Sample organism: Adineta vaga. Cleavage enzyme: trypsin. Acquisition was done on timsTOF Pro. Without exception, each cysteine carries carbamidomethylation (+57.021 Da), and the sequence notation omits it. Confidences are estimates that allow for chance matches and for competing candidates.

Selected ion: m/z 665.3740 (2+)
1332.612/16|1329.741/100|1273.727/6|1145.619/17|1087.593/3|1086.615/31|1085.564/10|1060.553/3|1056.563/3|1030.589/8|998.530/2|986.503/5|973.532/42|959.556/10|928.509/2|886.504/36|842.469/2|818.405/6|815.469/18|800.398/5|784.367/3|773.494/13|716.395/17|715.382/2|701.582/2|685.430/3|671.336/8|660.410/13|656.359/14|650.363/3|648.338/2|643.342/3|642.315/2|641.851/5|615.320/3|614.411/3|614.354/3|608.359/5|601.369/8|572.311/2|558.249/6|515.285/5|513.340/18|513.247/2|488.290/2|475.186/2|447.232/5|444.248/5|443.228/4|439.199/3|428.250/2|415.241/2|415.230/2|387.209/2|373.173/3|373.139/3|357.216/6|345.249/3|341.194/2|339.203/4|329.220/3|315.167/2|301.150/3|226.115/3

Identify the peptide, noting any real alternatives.
#1 DKLSAVDIAEIR (high)

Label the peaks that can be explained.
m/z 1329.74: prec
m/z 973.53: y9
m/z 886.50: y8
m/z 1086.62: y10
m/z 815.47: y7
m/z 716.40: y6
m/z 656.36: prec-18^2
m/z 601.37: y5
m/z 357.22: b3
m/z 444.25: b4
m/z 515.29: b5
m/z 339.20: b3-18
m/z 329.22: a3
m/z 226.12: b2-18
m/z 373.17: int(SAVD)
m/z 614.35: b6
m/z 842.47: b8
m/z 488.29: y4
Probable second peptide in the scan: GKDAADLFPAVVK (2+), giving b3 301.15, y3 345.25, b5 443.23, y5 513.34, y6 660.41, b7 671.34, y7 773.49, b8 818.41, y9 959.56, b10 986.50, b11 1085.56, y11 1145.62, y12 1273.73